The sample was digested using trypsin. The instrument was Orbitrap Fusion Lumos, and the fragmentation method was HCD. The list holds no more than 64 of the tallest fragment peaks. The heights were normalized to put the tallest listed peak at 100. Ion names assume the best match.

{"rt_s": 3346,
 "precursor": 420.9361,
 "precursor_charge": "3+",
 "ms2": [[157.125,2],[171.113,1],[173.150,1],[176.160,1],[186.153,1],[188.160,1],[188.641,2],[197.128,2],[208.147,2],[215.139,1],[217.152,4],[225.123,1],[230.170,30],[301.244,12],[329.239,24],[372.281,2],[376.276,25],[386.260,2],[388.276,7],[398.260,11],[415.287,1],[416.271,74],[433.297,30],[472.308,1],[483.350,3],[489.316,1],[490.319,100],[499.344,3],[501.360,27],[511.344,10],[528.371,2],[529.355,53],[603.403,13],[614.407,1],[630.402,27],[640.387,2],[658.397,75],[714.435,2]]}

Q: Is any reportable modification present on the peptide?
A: Affirmative: a TMT 6/10/11-plex tag on the N-terminus and a TMT 6/10/11-plex tag on K8.

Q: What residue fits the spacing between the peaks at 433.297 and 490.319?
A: A difference of 57.022 is observed; it matches glycine (G), residue mass 57.021.

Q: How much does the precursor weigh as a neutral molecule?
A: Mass (neutral) 1259.786 Da, computed as (m/z − 1.00728) × 3.

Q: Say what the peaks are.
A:
376.276  y1 +K[TMT6plex]
188.641  y1++
433.297  y2 +G
217.152  y2++
490.319  y3 +G
603.403  y4 +L
329.239  b1 +[TMT6plex]-V
416.271  b2 +S
529.355  b3 +L
658.397  b4 +E
415.287  y2-H2O
472.308  y3-H2O
714.435  y5-H2O
398.260  b2-H2O
511.344  b3-H2O
640.387  b4-H2O
301.244  a1
388.276  a2
501.360  a3
630.402  a4
171.113  int(LG)
230.170  whole tag

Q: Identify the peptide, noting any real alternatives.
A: [TMT6plex]-VSLELGGK[TMT6plex]
ID confidence: very high, 99%

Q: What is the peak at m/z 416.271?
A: m/z 416.271 represents b2, namely the first 2 residues (VS), charge 1+.